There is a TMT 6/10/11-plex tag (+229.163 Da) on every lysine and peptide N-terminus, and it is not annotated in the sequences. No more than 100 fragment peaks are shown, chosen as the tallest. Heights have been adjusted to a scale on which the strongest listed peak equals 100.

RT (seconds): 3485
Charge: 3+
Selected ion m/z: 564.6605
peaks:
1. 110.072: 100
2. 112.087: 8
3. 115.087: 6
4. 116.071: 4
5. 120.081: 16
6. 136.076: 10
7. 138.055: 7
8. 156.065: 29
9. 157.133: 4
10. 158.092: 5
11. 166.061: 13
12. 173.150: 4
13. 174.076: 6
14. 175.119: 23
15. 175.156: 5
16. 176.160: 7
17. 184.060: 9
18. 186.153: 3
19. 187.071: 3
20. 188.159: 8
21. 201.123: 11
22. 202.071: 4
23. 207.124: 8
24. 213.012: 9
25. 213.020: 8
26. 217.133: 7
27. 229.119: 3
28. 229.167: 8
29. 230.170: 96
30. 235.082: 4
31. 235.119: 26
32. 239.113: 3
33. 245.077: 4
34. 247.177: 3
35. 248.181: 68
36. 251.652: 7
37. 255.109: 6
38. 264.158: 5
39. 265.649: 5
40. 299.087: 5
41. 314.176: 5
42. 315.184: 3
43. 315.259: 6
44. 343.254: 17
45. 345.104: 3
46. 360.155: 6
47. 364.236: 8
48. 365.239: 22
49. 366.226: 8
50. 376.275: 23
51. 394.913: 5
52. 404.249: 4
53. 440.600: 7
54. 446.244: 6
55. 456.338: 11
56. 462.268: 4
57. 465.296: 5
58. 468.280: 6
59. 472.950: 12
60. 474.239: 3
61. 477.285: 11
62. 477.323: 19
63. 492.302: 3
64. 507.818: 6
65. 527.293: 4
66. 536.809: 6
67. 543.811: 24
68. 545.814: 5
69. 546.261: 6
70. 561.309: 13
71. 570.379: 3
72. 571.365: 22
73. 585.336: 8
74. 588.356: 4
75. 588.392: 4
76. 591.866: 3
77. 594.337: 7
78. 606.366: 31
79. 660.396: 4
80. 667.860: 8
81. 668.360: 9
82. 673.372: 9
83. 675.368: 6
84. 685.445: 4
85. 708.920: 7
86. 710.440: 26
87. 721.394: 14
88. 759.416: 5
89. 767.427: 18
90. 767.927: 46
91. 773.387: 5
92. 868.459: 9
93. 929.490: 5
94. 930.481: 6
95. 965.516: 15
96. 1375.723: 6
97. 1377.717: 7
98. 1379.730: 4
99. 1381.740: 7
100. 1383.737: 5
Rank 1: ILDRPFDETK - 99%
Modified residues: only the fixed ones
Molecular formula: C71[13C]8H128N16[15N]2O22
Matched intensity: 34%
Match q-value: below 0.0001
Protein's organism: Equus caballus
Measured neutral mass: 1690.960 Da
Labelled peaks: [(112.09, "imm R-NH3"), (120.08, "imm F"), (230.17, "cleaved tag"), (315.26, "a1+"), (343.25, "b1+"), (360.16, "PFD internal"), (364.24, "b4++"), (376.28, "y1+"), (404.25, "b5-NH3++"), (456.34, "b2+"), (477.32, "y2+"), (543.81, "b7++"), (561.31, "y7++"), (571.37, "b3+"), (588.36, "y3-H2O+"), (606.37, "y3+"), (675.37, "y9++"), (710.44, "b4-NH3+"), (721.39, "y4+"), (868.46, "y5+"), (965.52, "y6+")]

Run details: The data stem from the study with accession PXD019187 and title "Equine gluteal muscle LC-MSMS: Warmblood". Species of origin: Equus caballus. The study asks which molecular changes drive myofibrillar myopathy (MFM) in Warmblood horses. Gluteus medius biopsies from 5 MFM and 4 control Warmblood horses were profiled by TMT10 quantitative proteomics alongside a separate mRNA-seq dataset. Sample details: strain: Warmblood; material: gluteus medius muscle; mixed groups: myofibrillar myopathy and control horses in one TMT10 set; extract: RIPA buffer protein extract, tryptic peptides. The proteins had been digested by trypsin. What were the spectra measured on? Q Exactive HF.